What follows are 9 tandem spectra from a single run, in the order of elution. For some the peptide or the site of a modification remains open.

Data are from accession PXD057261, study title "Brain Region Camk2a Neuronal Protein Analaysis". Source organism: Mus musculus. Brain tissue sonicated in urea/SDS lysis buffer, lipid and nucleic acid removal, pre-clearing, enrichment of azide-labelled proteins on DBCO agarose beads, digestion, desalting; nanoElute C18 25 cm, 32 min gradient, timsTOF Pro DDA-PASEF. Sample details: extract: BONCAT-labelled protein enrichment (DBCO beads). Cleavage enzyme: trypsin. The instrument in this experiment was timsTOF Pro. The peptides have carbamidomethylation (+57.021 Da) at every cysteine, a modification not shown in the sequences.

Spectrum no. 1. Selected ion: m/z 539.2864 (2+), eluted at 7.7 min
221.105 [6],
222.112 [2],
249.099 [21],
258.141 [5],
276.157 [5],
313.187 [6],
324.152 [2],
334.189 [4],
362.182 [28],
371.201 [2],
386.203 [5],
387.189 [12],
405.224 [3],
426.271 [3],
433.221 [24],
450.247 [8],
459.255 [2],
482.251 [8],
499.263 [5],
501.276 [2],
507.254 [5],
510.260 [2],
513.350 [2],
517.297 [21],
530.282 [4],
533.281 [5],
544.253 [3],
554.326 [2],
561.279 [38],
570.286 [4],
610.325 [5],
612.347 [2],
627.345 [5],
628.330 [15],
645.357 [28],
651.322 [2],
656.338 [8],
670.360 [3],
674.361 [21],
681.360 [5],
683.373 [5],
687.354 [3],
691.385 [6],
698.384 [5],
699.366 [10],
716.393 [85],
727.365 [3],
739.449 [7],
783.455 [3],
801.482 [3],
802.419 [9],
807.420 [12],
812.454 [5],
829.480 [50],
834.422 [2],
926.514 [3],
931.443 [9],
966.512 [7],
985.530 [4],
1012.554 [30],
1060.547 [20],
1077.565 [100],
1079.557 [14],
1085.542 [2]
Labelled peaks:
m/z 1077.57: prec
m/z 716.39: y6
m/z 829.48: y7
m/z 561.28: b5
m/z 645.36: y5
m/z 362.18: b3
m/z 433.22: b4
m/z 517.30: y4
m/z 249.10: b2
m/z 674.36: b6
m/z 628.33: y5-NH3
m/z 387.19: y3-NH3
m/z 699.37: y6-NH3
m/z 802.42: b7
m/z 450.25: int(HLAQ)
m/z 221.11: a2
m/z 313.19: int(LAQ)
m/z 698.38: y6-H2O
m/z 386.20: y3-H2O
m/z 276.16: y2
m/z 533.28: a5
m/z 627.35: y5-H2O
m/z 812.45: y7-NH3
m/z 258.14: y2-H2O
m/z 334.19: a3
m/z 530.28: prec-H2O(2+)
m/z 426.27: int(LAQL)
m/z 405.22: a4
m/z 544.25: b5-NH3
ID: (pyro)-EHLAQLQEK
Probability correct: 0.75
Lower-ranked matches: something unlisted 0.25
Neutral mass: 1076.558 Da

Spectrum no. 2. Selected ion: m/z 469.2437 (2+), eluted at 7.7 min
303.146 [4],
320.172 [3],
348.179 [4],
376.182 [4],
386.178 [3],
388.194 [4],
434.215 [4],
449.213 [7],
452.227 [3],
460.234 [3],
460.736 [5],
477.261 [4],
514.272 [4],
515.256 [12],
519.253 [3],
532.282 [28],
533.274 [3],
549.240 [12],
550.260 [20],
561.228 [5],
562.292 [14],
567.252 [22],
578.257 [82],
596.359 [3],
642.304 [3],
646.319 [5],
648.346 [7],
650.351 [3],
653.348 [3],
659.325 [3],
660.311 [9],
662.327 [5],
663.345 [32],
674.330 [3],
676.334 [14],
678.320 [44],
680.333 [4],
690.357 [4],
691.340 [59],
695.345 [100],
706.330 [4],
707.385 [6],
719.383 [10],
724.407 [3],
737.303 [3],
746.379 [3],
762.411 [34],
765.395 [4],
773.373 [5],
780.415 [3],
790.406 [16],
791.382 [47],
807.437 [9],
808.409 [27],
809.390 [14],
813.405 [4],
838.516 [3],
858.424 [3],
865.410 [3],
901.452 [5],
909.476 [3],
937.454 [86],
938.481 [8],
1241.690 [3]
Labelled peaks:
m/z 695.35: y5
m/z 791.38: b6
m/z 678.32: y5-NH3
m/z 532.28: y4
m/z 790.41: y6-H2O
m/z 676.33: b5
m/z 562.29: b4
m/z 549.24: int(YRND)
m/z 515.26: y4-NH3
m/z 648.35: a5
m/z 773.37: b6-H2O
m/z 460.74: prec-NH3(2+)
m/z 434.22: int(YRN)
m/z 376.18: y3
m/z 514.27: y4-H2O
m/z 388.19: b3-H2O
m/z 348.18: y5(2+)
m/z 659.33: b5-NH3
m/z 386.18: int(RND)
m/z 460.23: prec-H2O(2+)
ID: (fo)-TIYRNDK
Probability correct: 0.90
Modified residues: formylation on the N-terminus
Mass error: +6.8 ppm
Protein match: Ras-related protein Rab-3A (Rab3a, P63011)
Protein positions: 63-69
Neutral mass: 936.473 Da

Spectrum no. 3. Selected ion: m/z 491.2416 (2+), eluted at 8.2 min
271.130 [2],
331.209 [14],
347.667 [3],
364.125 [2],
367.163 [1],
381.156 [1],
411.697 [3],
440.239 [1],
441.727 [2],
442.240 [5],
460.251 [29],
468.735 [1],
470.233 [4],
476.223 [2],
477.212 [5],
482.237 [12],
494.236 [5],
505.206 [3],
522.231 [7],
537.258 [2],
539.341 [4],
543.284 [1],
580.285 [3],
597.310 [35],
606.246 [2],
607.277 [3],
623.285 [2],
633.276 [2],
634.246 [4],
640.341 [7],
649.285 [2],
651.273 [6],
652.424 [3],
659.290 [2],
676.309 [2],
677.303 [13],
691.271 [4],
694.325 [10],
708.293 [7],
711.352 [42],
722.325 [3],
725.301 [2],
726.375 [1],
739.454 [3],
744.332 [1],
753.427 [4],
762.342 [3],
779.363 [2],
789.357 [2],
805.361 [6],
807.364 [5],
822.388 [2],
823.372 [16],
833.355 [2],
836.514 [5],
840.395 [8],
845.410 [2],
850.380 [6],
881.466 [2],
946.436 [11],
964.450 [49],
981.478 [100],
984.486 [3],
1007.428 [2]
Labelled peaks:
m/z 981.48: prec
m/z 711.35: y6
m/z 597.31: y5
m/z 460.25: y4
m/z 823.37: y7-NH3
m/z 331.21: y3
m/z 482.24: prec-H2O(2+)
m/z 694.33: y6-NH3
m/z 840.40: y7
m/z 522.23: b4
m/z 708.29: b6
m/z 651.27: b5
m/z 442.24: y4-H2O
m/z 494.24: a4
m/z 807.36: b7
m/z 634.25: b5-NH3
m/z 691.27: b6-NH3
m/z 505.21: b4-NH3
m/z 580.29: y5-NH3
m/z 347.67: y6-NH3(2+)
m/z 411.70: y7-H2O(2+)
m/z 789.36: b7-H2O
m/z 271.13: b2
m/z 822.39: y7-H2O
m/z 779.36: a7
m/z 367.16: b3-H2O
ID: (fo)-IENHEGVR
Probability correct: 0.80
Lower-ranked matches: something unlisted 0.20
Neutral mass: 980.469 Da

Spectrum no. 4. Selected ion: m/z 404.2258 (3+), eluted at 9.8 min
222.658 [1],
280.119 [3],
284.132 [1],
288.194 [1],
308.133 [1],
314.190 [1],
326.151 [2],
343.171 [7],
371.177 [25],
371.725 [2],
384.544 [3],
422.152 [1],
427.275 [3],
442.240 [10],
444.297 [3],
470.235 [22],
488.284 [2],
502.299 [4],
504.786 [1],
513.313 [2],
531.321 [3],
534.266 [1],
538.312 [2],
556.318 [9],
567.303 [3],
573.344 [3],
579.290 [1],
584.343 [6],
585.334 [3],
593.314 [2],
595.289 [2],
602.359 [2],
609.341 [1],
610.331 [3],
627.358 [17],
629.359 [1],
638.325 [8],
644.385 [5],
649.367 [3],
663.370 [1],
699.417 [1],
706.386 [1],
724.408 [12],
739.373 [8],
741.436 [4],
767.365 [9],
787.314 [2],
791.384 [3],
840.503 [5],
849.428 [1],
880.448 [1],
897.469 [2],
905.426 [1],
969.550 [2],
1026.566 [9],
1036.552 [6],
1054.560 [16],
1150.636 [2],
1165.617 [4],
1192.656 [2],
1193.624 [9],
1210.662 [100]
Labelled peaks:
m/z 1210.66: prec
m/z 470.24: b4
m/z 627.36: y5-NH3
m/z 724.41: y6-NH3
m/z 442.24: a4
m/z 556.32: y4-NH3
m/z 767.37: b7
m/z 1026.57: y9
m/z 638.33: b6
m/z 739.37: a7
m/z 343.17: a3
m/z 1036.55: b9
m/z 644.39: y5
m/z 840.50: y7
m/z 741.44: y6
m/z 444.30: y3
m/z 573.34: y4
m/z 427.28: y3-NH3
m/z 610.33: a6
m/z 969.55: y8
m/z 880.45: b8
m/z 314.19: y2-NH3
m/z 504.79: y9-H2O(2+)
m/z 222.66: y3(2+)
ID: (fo)-RGEVPAELRR
Probability correct: 0.75
Lower-ranked matches: something unlisted 0.25
Neutral mass: 1209.656 Da

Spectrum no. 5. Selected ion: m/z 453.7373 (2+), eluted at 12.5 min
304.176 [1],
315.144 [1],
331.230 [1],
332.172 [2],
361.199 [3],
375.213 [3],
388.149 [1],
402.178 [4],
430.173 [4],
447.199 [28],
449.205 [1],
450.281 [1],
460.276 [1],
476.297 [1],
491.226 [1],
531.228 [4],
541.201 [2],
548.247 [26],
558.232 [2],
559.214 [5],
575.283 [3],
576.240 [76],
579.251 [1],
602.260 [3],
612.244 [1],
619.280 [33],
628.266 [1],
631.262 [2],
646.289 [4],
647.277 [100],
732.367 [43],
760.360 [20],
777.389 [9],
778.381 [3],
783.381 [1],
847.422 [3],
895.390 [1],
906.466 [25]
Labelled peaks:
m/z 647.28: b5
m/z 576.24: b4
m/z 732.37: a6
m/z 619.28: a5
m/z 447.20: b3
m/z 548.25: a4
m/z 906.47: prec
m/z 760.36: b6
m/z 559.21: b4-NH3
m/z 430.17: b3-NH3
m/z 332.17: b2
m/z 558.23: b4-H2O
m/z 315.14: b2-NH3
m/z 331.23: y3
m/z 460.28: y4
m/z 304.18: a2
ID: (fo)-RFDEAIK
Probability correct: 0.80
Lower-ranked matches: something unlisted 0.20
Neutral mass: 905.460 Da

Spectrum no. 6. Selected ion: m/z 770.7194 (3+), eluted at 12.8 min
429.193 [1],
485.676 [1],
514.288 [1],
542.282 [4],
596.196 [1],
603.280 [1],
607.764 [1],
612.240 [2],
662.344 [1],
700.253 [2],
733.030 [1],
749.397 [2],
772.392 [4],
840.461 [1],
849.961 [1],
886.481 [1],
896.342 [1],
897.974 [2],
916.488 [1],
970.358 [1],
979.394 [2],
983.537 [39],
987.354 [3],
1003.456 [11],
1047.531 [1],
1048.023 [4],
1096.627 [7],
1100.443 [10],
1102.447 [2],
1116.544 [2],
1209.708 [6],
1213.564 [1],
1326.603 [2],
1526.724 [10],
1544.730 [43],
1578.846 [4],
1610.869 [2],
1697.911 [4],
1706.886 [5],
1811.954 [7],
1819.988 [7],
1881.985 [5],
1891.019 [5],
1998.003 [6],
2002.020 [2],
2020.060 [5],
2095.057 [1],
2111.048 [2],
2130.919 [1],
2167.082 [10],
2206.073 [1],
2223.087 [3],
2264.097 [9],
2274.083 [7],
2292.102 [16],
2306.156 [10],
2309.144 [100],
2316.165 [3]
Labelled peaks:
m/z 983.54: y8
m/z 1811.95: y15
m/z 1096.63: y9
m/z 1998.00: y17
m/z 1209.71: y10
m/z 1048.02: y18(2+)
m/z 1697.91: y14
m/z 1610.87: y13
m/z 897.97: y15-NH3(2+)
m/z 700.25: b7
m/z 596.20: b6-NH3
m/z 2095.06: y18
m/z 840.46: y14-H2O(2+)
m/z 886.48: y7
ID: NTN(-nh3)DANSCQIIIPQNQVNRK
Probability correct: 0.20
Lower-ranked matches: NTNDAN(-nh3)SCQIIIPQNQVNRK 0.15; something unlisted 0.65
Positional isomers that this scan does not fully resolve.
Neutral mass: 2309.136 Da

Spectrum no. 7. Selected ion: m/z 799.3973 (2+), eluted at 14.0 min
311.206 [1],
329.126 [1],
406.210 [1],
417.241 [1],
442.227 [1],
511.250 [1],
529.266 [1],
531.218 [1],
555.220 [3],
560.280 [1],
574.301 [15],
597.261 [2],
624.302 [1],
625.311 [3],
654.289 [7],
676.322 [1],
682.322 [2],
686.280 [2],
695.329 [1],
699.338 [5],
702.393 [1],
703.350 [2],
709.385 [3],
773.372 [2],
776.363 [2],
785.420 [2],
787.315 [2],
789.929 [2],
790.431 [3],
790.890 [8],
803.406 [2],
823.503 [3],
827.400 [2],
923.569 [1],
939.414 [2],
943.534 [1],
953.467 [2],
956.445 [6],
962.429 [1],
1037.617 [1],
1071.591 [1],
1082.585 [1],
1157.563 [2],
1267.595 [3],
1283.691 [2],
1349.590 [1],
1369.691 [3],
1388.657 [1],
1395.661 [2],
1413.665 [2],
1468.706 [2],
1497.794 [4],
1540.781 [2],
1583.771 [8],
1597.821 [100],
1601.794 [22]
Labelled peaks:
m/z 790.89: prec-NH3(2+)
m/z 956.45: y8
m/z 699.34: y6
m/z 625.31: b6-NH3
m/z 1267.60: y11-NH3
m/z 827.40: y7
m/z 1413.67: y12
m/z 1395.66: y12-H2O
m/z 939.41: y8-NH3
m/z 682.32: y6-NH3
m/z 529.27: b5
m/z 511.25: b5-H2O
m/z 442.23: b4
ID: AIEQSIEQEE(-h2o)GLNR
Probability correct: 0.20
Lower-ranked matches: AIEQSIEQE(-h2o)EGLNR 0.20; something unlisted 0.60
Positional isomers that this scan does not fully resolve.
Neutral mass: 1596.780 Da

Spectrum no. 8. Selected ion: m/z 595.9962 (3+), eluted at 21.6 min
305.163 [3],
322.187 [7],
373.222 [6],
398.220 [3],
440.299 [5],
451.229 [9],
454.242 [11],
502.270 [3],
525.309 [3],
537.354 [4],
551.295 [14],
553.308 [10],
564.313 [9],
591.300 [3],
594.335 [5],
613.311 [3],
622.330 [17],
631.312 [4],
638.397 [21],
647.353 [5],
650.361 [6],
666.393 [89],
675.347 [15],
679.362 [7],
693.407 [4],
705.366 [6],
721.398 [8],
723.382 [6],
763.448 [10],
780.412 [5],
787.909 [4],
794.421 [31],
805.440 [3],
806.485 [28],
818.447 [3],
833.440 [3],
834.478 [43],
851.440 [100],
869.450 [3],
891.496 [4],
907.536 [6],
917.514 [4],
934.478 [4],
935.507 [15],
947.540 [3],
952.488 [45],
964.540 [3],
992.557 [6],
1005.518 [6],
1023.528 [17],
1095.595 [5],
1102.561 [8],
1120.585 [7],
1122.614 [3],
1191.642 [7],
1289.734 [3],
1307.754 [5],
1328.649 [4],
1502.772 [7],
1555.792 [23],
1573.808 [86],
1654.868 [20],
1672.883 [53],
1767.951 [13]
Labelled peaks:
m/z 851.44: y7
m/z 666.39: b6
m/z 1573.81: y14
m/z 1672.88: y15
m/z 952.49: y8
m/z 834.48: b8
m/z 794.42: y6
m/z 806.49: a8
m/z 1555.79: y14-H2O
m/z 638.40: a6
m/z 1654.87: y15-H2O
m/z 1023.53: y9
m/z 454.24: int(ARPE)
m/z 763.45: b7
m/z 451.23: y3
m/z 564.31: y4
m/z 1102.56: y10-H2O
m/z 1502.77: y13
m/z 322.19: y2
m/z 1120.59: y10
m/z 992.56: b10
m/z 1005.52: y9-H2O
m/z 373.22: b7-H2O(2+)
m/z 647.35: y5
m/z 440.30: b4
m/z 917.51: b9-H2O
m/z 537.35: b5
m/z 1328.65: y12-H2O
m/z 934.48: y8-H2O
m/z 305.16: y2-NH3
m/z 833.44: y7-H2O
ID: LVARPEPATGFT(-h2o)LEFR
Probability correct: 0.90
Modified residues: dehydration on T12
Mass error: +5.3 ppm
Protein match: Fascin (Fscn1, Q61553)
Protein positions: 202-217
Neutral mass: 1784.967 Da

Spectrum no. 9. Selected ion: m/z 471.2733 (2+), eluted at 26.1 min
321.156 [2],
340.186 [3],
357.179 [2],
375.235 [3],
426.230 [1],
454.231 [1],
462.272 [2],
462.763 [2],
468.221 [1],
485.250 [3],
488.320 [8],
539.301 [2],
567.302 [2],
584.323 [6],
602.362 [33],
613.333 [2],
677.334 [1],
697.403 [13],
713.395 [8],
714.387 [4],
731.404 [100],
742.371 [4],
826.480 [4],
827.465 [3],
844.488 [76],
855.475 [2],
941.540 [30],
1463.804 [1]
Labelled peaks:
m/z 731.40: y6
m/z 844.49: y7
m/z 602.36: y5
m/z 941.54: prec
m/z 488.32: y4
m/z 713.40: y6-H2O
m/z 826.48: y7-H2O
m/z 375.24: y3
m/z 340.19: b3
m/z 827.47: y7-NH3
m/z 462.76: prec-NH3(2+)
m/z 357.18: int(LEN)
m/z 462.27: prec-H2O(2+)
m/z 454.23: b4
ID: PLENLSIR
Probability correct: 0.99
Modified residues: none
Mass error: -2.3 ppm
Neutral mass: 940.532 Da
Termini: one end was not made by the enzyme